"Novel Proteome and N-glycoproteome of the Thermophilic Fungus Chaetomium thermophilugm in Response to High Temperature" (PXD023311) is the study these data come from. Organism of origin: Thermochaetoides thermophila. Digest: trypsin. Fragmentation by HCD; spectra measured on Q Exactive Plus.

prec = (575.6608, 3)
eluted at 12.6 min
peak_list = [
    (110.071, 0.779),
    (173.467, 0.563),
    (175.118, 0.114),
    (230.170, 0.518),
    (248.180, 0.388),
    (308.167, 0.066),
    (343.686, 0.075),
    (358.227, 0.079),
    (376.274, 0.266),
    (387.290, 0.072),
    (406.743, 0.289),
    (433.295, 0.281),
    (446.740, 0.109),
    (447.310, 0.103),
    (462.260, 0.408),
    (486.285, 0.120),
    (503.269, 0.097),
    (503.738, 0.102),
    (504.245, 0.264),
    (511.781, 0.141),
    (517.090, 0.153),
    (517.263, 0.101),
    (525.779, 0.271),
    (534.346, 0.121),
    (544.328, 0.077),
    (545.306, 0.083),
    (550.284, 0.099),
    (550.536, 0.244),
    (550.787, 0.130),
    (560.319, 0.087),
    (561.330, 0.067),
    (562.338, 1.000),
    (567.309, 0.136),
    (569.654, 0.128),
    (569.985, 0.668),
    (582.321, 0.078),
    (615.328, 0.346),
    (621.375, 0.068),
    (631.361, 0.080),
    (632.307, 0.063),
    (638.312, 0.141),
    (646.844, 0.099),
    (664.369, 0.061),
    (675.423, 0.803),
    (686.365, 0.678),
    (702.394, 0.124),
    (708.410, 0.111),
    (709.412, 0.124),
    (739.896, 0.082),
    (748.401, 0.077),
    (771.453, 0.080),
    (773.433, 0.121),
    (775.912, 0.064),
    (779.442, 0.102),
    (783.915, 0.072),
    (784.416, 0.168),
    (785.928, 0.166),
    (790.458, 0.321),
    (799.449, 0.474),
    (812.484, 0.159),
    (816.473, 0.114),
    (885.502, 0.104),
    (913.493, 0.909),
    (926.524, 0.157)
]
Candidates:
1. (tmt)-QQEAINHLE(cam)K(tmt): 90%
Modifications: a TMT 6/10/11-plex tag on the N-terminus, carbamidomethylation on E9 and a TMT 6/10/11-plex tag on K10 | Elemental formula: C69[13C]8H127N19[15N]2O23 | Error: -1.0 ppm | Backbone bonds with an ion: 9 of 9 | Organism: Chaetomium thermophilum | Precursor neutral mass: 1723.961 Da
Interpreted peaks: 562.338 (y2), 913.493 (b6), 675.423 (y3), 110.071 (immonium H), 686.365 (b4), 569.985 (prec-NH3^3), 230.170 (whole tag), 799.449 (b5), 615.328 (b3), 406.743 (y4^2), 525.779 (b7^2), 376.274 (y1), 812.484 (y4), 926.524 (y5), 569.654 (prec-H2O^3), 486.285 (b2), 885.502 (a6), 517.263 (b7-NH3^2), 771.453 (a5), 358.227 (b1), 582.321 (b8^2), 544.328 (y2-H2O)